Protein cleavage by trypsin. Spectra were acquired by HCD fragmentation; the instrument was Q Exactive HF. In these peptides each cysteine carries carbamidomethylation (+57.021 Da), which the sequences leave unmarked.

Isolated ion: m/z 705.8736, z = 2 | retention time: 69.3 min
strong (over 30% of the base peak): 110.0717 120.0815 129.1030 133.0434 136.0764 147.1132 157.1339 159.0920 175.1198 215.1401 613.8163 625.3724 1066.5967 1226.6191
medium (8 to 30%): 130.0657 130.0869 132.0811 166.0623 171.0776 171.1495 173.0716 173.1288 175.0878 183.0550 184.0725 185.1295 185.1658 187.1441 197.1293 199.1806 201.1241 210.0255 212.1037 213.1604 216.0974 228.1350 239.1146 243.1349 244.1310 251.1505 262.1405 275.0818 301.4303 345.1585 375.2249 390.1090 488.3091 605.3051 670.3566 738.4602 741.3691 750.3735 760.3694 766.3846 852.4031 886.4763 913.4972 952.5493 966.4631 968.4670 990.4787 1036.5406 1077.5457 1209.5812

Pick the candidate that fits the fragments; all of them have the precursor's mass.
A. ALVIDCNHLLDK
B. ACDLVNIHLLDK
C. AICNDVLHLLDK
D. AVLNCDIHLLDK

Best fit: C

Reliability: 99%
Explained peaks:
- 110.07: immonium H
- 129.10: y1-H2O
- 130.09: y1-NH3
- 133.04: immonium C(cam)
- 147.11: y1
- 157.13: a2
- 185.13: b2
- 244.13: y2-H2O
- 262.14: y2
- 345.16: b3
- 375.22: y3
- 390.11: int(CND)
- 488.31: y4
- 605.31: y10-NH3^2
- 613.82: y10^2
- 625.37: y5
- 670.36: y11^2
- 738.46: y6
- 952.55: y8
- 1036.54: b9
- 1066.60: y9
- 1209.58: y10-NH3
- 1226.62: y10